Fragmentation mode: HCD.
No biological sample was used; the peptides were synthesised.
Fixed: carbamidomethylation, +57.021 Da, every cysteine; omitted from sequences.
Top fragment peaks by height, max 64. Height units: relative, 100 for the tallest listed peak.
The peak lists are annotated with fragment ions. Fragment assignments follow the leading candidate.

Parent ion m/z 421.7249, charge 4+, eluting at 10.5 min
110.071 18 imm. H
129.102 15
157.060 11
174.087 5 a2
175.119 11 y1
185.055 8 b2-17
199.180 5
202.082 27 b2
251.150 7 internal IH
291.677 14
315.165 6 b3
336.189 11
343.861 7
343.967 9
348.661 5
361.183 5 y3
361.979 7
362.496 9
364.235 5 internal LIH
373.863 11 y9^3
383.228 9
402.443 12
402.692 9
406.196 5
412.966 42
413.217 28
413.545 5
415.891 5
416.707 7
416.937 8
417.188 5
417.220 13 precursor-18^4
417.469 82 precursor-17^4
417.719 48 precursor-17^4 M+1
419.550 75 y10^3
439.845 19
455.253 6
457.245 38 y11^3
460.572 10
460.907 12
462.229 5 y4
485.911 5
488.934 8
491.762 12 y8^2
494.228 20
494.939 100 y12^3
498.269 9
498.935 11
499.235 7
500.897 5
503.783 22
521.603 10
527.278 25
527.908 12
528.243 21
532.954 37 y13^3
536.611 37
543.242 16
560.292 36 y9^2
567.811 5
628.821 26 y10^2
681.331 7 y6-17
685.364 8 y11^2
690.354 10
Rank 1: SNLIHHQRVHTGER
Assignment confidence: 0.99
Next best: -
Modified residues: none
Calculated mass: 1682.8713 Da
Cleavages seen: 9 of 13
Precursor neutral mass: 1682.870 Da
Order not fixed by the main ion series: Q7-H10, G12-E13